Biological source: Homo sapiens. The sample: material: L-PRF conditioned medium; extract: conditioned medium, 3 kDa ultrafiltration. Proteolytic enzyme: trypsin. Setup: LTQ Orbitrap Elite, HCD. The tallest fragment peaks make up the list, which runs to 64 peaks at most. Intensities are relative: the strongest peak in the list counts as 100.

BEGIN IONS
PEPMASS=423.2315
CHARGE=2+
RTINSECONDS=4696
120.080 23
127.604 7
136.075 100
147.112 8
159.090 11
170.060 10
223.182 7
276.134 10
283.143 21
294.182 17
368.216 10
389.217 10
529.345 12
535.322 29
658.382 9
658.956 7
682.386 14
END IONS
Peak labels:
y1 +K 147.112
y2 +F 294.182
y5 +GAL 535.322
y6 +F 682.386
a2 283.143
int FGA 276.134
int FGAL 389.217
imm. F 120.080
imm. Y 136.075
Likeliest peptide: YFGALFK
How sure: 0.98
Formula: C44H60N8O9
Precursor mass error: +0.1 ppm
Matched intensity: 76%
Bonds covered: 4 of 6
From protein: Cas scaffolding protein family member 4 (CASS4, Q9NQ75)
Position in protein: 679-685
Organism: Homo sapiens